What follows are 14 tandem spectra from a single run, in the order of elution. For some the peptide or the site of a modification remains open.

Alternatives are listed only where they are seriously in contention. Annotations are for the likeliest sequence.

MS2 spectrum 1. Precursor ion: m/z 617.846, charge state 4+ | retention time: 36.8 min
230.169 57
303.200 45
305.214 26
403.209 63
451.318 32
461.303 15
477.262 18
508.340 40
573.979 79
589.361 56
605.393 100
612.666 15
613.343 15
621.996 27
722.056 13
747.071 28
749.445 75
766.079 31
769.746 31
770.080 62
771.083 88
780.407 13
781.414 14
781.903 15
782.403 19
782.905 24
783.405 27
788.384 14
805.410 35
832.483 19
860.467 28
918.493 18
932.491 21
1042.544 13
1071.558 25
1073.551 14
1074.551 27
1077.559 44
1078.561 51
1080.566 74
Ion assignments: no assignments
Peptide: no reliable match

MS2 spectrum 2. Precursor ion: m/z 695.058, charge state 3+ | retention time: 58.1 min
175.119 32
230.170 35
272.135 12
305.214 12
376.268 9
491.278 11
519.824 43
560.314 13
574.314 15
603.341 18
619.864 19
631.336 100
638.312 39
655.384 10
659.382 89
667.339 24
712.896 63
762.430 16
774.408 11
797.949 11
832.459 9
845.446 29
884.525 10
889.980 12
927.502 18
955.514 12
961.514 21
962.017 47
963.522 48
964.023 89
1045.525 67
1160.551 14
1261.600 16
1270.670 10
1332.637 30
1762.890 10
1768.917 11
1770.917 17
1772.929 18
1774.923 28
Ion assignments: no assignments
Peptide: no confident match

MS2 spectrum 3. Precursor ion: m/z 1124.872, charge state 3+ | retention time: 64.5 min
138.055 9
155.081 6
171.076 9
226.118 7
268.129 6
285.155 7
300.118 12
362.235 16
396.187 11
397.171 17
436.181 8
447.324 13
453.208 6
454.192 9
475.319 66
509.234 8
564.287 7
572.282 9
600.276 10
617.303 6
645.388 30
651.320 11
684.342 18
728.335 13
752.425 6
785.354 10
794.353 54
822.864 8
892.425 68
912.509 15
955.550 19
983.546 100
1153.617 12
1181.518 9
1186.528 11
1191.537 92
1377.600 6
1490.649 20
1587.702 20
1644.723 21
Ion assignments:
m/z 362.24: b1+ +[+304.2071]-G
m/z 475.32: b2+ +L
m/z 645.39: b4+ +P[+15.9949]G
m/z 912.51: b7+ +PP[+15.9949]G
m/z 983.55: b8+ +A
m/z 1153.62: b10+ +P[+15.9949]G
m/z 1186.53: y25-H2O++
m/z 447.32: a2+
m/z 955.55: a8+
m/z 155.08: int GP
m/z 171.08: int P[+15.9949]G
m/z 226.12: int PQ
m/z 268.13: int P[+15.9949]GP
m/z 300.12: int GEP[+15.9949]
m/z 396.19: int P[+15.9949]GPQ
m/z 397.17: int PGEP[+15.9949]
m/z 453.21: int P[+15.9949]GPQG
m/z 454.19: int PGEP[+15.9949]G
m/z 509.23: int P[+15.9949]GPP[+15.9949]GA
m/z 600.28: int P[+15.9949]GPQGF
Peptide: [+304.2071]-GLP[+15.9949]GPP[+15.9949]GAP[+15.9949]GPQGFQGPPGEPGEP[+15.9949]GASGPMGPR (0.10); or [+304.2071]-GLP[+15.9949]GPP[+15.9949]GAP[+15.9949]GPQGFQGPPGEP[+15.9949]GEPGASGPMGPR (0.10); or [+304.2071]-GLP[+15.9949]GPP[+15.9949]GAP[+15.9949]GPQGFQGPP[+15.9949]GEPGEPGASGPMGPR (0.10)
These differ only in where the modification sits.

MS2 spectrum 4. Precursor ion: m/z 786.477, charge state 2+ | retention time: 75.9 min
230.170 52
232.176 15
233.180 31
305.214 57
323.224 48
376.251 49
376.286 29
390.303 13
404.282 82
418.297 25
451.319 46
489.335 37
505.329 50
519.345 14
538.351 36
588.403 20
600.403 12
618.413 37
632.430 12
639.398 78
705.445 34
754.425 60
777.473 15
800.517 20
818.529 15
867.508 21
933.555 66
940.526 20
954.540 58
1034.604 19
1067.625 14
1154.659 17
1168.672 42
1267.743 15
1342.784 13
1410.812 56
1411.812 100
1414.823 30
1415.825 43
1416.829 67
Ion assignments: no assignments
Peptide: no confident match

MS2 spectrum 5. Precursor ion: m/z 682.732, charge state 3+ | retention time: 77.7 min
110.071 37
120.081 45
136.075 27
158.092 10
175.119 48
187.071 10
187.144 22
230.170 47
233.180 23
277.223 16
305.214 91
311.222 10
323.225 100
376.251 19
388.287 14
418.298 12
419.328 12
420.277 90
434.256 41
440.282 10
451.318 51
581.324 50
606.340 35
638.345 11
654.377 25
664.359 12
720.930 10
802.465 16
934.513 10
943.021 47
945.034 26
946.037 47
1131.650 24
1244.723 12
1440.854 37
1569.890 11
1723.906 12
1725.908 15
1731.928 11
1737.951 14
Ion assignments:
m/z 175.12: y1+ +R
m/z 1131.65: y6+
m/z 1244.72: y7+ +I
m/z 1440.85: y9+ +PV
m/z 720.93: y9++
m/z 1569.89: y10+ +E
m/z 376.25: b1+ +[+304.2071]-A
m/z 606.34: b3+ +TE
m/z 802.47: b5+ +PV
m/z 158.09: y1-NH3+
m/z 120.08: F immonium
m/z 136.08: Y immonium
m/z 305.21: cleaved tag
Peptide: [+304.2071]-ATEPVIAFYE[+14.0157]K[+304.2071]R (0.90)

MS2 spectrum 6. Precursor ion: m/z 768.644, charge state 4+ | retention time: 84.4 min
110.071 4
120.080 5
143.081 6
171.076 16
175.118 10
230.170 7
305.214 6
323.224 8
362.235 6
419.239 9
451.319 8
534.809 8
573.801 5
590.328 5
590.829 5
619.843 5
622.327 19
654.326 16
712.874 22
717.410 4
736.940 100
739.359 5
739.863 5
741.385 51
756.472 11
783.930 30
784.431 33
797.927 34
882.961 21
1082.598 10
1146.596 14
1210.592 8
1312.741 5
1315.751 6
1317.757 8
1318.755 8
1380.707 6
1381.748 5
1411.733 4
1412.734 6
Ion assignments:
m/z 175.12: y1+ +R
m/z 419.24: y3+ +PF
m/z 1210.59: y10+
m/z 654.33: y11++ +P
m/z 739.36: y13++ +P[+15.9949]G
m/z 362.24: b1+ +[+304.2071]-G
m/z 534.81: b8++
m/z 619.84: b10++ +P[+15.9949]G
m/z 712.87: b12++ +AD
m/z 741.39: b13++ +G
m/z 797.93: b14++ +L
m/z 882.96: b16++ +P[+15.9949]G
m/z 1146.60: y10-CH4SO+
m/z 622.33: y11-CH4SO++
m/z 120.08: F immonium
m/z 305.21: cleaved tag
m/z 739.86: y13++ isotope
Peptide: [+304.2071]-GPP[+15.9949]GRP[+15.9949]GLP[+15.9949]GADGLP[+15.9949]GPP[+15.9949]GTM[+15.9949]LM[+15.9949]LPFR (0.25); or [+304.2071]-GP[+15.9949]P[+15.9949]GRPGLP[+15.9949]GADGLP[+15.9949]GPP[+15.9949]GTM[+15.9949]LM[+15.9949]LPFR (0.10)
These differ only in where the modification sits.

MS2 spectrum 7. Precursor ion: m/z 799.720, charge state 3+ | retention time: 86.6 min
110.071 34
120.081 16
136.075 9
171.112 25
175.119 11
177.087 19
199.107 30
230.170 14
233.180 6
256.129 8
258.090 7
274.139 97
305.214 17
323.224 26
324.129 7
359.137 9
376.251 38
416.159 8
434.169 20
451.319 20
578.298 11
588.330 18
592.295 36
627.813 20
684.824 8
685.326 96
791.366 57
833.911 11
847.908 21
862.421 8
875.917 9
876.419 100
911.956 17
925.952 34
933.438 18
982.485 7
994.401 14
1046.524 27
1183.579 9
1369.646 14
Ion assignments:
m/z 177.09: y2+ +TG
m/z 274.14: y3+ +P
m/z 434.17: y4+ +C[+57.0215]
m/z 376.25: b1+ +[+304.2071]-A
m/z 588.33: b3+ +PD
m/z 933.44: b7+
m/z 1046.52: b8+ +L
m/z 1183.58: b9+ +H
m/z 592.30: b9++
m/z 627.81: b10++ +A
m/z 1369.65: b11+ +D
m/z 685.33: b11++
m/z 791.37: b13++ +PD
m/z 847.91: b14++ +L
m/z 876.42: b15++ +G
m/z 925.95: b16++ +V
m/z 256.13: y3-H2O+
m/z 416.16: y4-H2O+
m/z 171.11: int LG
m/z 199.11: int PT
m/z 258.09: int C[+57.0215]P
m/z 324.13: int HAD
m/z 359.14: int C[+57.0215]PT
m/z 110.07: H immonium
m/z 305.21: cleaved tag
Peptide: [+304.2071]-APDAGGC[+57.0215]LHADPDLGVLC[+57.0215]PTG (0.99)

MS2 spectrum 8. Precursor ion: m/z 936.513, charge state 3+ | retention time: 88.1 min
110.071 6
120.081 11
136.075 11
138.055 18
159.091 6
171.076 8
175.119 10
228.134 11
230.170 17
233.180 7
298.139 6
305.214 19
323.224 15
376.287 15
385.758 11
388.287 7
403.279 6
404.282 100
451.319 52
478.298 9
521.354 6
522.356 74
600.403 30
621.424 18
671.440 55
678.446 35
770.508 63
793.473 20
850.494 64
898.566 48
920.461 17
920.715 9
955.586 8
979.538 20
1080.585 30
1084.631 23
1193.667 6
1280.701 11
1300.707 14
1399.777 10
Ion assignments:
m/z 451.32: y1+ +K[+304.2071]
m/z 522.36: y2+ +A
m/z 621.42: y3+ +V
m/z 678.45: y4+ +G
m/z 793.47: y5+ +D
m/z 850.49: y6+ +G
m/z 979.54: y7+ +Q[+0.9840]
m/z 1080.59: y8+ +T
m/z 1193.67: y9+ +L
m/z 1280.70: y10+ +S
m/z 404.28: b1+ +[+304.2071]-V
m/z 600.40: b3+ +PV
m/z 671.44: b4+ +A
m/z 770.51: b5+ +V
m/z 898.57: b6+ +Q
m/z 955.59: b7+ +G
m/z 1084.63: b8+ +E
m/z 1300.71: b10+ +DT
m/z 1399.78: b11+ +V
m/z 376.29: a1+
m/z 228.13: int VQ
m/z 305.21: cleaved tag
Peptide: [+304.2071]-VPVAVQGEDTVQSLTQ[+0.9840]GDGVAK[+304.2071] (0.99)

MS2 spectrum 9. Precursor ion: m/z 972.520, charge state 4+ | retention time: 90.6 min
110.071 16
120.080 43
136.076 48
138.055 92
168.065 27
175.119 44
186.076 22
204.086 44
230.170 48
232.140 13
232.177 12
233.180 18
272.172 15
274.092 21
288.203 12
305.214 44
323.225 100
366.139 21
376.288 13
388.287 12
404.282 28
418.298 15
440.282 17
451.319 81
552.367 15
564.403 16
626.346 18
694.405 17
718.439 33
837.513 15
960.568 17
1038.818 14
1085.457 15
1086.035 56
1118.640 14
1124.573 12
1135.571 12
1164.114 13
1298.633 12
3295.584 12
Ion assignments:
m/z 175.12: y1+ +R
m/z 232.14: y2+ +G
m/z 1085.46: y9+
m/z 1086.04: y16++
m/z 1135.57: y17++ +V
m/z 404.28: b1+ +[+304.2071]-V
m/z 718.44: b4+ +SVQ
m/z 960.57: b6+ +LE
m/z 1118.64: b8+ +AS
m/z 376.29: a1+
m/z 110.07: H immonium
m/z 120.08: F immonium
m/z 305.21: cleaved tag
Peptide: [+304.2071]-VSVQLEASPAFLAVPVEK[+304.2071]EQAPHC[+57.0215]IC[+57.0215]AN[+0.9840]GR (0.90)

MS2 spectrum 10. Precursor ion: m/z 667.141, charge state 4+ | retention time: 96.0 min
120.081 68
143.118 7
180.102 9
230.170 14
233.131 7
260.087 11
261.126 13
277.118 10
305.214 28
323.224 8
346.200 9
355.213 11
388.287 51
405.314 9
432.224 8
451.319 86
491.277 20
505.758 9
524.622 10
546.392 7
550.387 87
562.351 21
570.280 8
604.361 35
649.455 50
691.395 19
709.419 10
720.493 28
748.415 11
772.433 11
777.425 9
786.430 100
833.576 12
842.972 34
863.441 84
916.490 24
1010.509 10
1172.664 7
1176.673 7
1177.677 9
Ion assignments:
m/z 451.32: y1+ +K[+304.2071]
m/z 550.39: y2+ +V
m/z 649.46: y3+ +V
m/z 720.49: y4+ +A
m/z 833.58: y5+ +L
m/z 491.28: b2+ +[+304.2071]-GE
m/z 604.36: b3+ +L
m/z 691.40: b4+ +S
m/z 748.42: b5+ +G
m/z 863.44: b6+ +D
m/z 1010.51: b7+ +F
m/z 786.43: b9++ +EK[+304.2071]
m/z 842.97: b10++ +L
m/z 916.49: b11++ +M[+15.9949]
m/z 777.43: b9-H2O++
m/z 233.13: int LM[+15.9949]-CO
m/z 260.09: int SGD
m/z 261.13: int LM[+15.9949]
m/z 277.12: int FE
m/z 546.39: int K[+304.2071]L
m/z 562.35: int EK[+304.2071]
m/z 709.42: int FEK[+304.2071]
m/z 120.08: F immonium
m/z 305.21: cleaved tag
Peptide: [+304.2071]-GELSGDFEK[+304.2071]LM[+15.9949]LAVVK[+304.2071] with an M+1 precursor (0.99)

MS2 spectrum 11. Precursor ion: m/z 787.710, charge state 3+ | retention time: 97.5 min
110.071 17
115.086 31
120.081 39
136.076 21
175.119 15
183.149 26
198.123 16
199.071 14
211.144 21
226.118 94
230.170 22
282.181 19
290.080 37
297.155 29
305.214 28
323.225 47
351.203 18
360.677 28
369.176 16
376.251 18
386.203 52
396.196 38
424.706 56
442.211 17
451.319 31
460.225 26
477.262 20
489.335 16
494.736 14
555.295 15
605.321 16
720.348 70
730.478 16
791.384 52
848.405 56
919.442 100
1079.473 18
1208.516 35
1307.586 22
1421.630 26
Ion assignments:
m/z 386.20: y4+
m/z 477.26: b2+ +[+304.2071]-GD
m/z 605.32: b3+ +Q
m/z 720.35: b4+ +D
m/z 791.38: b5+ +A
m/z 848.41: b6+ +G
m/z 919.44: b7+ +A
m/z 1079.47: b8+ +C[+57.0215]
m/z 1208.52: b9+ +E
m/z 1307.59: b10+ +V
m/z 1421.63: b11+ +N
m/z 369.18: y4-NH3+
m/z 282.18: int PLA
m/z 297.16: int PQA
m/z 442.21: int PLAC[+57.0215]
m/z 555.30: int PLAC[+57.0215]L
m/z 305.21: cleaved tag
Peptide: [+304.2071]-GDQDAGAC[+57.0215]EVNPLAC[+57.0215]LPQAA (0.99)

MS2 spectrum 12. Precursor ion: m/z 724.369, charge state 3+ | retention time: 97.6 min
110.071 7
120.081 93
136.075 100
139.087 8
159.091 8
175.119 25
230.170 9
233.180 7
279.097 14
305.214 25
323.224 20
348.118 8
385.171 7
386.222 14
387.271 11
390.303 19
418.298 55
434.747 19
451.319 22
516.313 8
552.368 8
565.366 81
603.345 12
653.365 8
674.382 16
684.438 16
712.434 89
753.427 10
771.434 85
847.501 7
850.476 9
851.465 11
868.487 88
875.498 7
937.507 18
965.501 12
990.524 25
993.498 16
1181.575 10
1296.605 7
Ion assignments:
m/z 175.12: y1+ +R
m/z 387.27: y3+ +VL
m/z 516.31: y4+ +E
m/z 603.35: y5+ +S
m/z 674.38: y6+ +A
m/z 771.43: y7+ +P
m/z 386.22: y7++
m/z 868.49: y8+ +P
m/z 434.75: y8++
m/z 965.50: y9+ +N[-17.0265]
m/z 1181.58: y11+ +SE
m/z 1296.61: y12+ +D
m/z 418.30: b1+ +[+304.2071]-I
m/z 565.37: b2+ +F
m/z 712.43: b3+ +F
m/z 875.50: b4+ +Y
m/z 990.52: b5+ +D
m/z 753.43: y7-H2O+
m/z 850.48: y8-H2O+
m/z 851.47: y8-NH3+
m/z 390.30: a1+
m/z 684.44: a3+
m/z 847.50: a4+
m/z 279.10: int YD
m/z 385.17: int PASE
m/z 120.08: F immonium
m/z 136.08: Y immonium
m/z 305.21: cleaved tag
Peptide: [+304.2071]-IFFYDSEN[-17.0265]PPASEVLR (0.75)

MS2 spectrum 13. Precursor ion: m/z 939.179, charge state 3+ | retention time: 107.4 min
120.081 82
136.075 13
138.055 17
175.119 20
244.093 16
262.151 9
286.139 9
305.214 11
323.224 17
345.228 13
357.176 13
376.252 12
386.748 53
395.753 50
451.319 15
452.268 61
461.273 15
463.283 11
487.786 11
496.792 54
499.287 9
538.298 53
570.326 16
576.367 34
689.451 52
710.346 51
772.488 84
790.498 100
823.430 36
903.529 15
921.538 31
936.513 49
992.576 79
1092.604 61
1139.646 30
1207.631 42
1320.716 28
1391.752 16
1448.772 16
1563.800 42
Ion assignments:
m/z 175.12: y1+ +R
m/z 262.15: y2+ +S
m/z 538.30: y4+ +YL
m/z 710.35: y6+ +GD
m/z 823.43: y7+ +L
m/z 936.51: y8+ +I
m/z 1092.60: y10+ +GV
m/z 1207.63: y11+ +D
m/z 1320.72: y12+ +L
m/z 1391.75: y13+ +A
m/z 1448.77: y14+ +G
m/z 1563.80: y15+ +N[+0.9840]
m/z 376.25: b1+ +[+304.2071]-A
m/z 463.28: b2+ +S
m/z 576.37: b3+ +L
m/z 689.45: b4+ +L
m/z 790.50: b5+ +T
m/z 921.54: b6+ +M
m/z 992.58: b7+ +A
m/z 1139.65: b8+ +F
m/z 772.49: b5-H2O+
m/z 903.53: b6-H2O+
m/z 244.09: int N[+0.9840]GA
m/z 286.14: int LN[+0.9840]G
m/z 357.18: int LN[+0.9840]GA
m/z 120.08: F immonium
m/z 136.08: Y immonium
m/z 305.21: cleaved tag
Peptide: [+304.2071]-ASLLTMAFLN[+0.9840]GALDGVILGDYLSR (0.90)

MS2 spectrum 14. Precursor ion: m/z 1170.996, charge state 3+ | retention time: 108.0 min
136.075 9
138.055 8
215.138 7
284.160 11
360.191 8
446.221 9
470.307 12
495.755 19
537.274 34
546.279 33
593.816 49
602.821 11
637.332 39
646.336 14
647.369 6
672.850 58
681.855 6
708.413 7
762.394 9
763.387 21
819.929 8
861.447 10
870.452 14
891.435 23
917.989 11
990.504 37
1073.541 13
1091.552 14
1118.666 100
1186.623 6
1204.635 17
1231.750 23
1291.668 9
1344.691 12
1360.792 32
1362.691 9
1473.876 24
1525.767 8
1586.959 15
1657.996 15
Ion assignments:
m/z 470.31: y4+
m/z 708.41: y6+ +TH
m/z 1118.67: y10+
m/z 1231.75: y11+ +I
m/z 1360.79: y12+ +E
m/z 1473.88: y13+ +L
m/z 1586.96: y14+ +L
m/z 1658.00: y15+ +A
m/z 647.37: b4+
m/z 762.39: b5+ +D
m/z 891.44: b6+ +E
m/z 990.50: b7+ +V
m/z 1091.55: b8+ +T
m/z 1204.64: b9+ +L
m/z 1291.67: b10+ +S
m/z 1525.77: b12+ +AY
m/z 1073.54: b8-H2O+
m/z 1186.62: b9-H2O+
m/z 1344.69: b11-H2O+
m/z 215.14: int TL
m/z 136.08: Y immonium
Peptide: [+304.2071]-GGVEDEVTLSAYITIALLEIPLTVTHPVVR with an M+1 precursor (0.99)

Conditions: Sample: Homo sapiens. The digest was prepared with trypsin. The mass spectrometer used was Orbitrap Exploris 480, with HCD as the fragmentation method.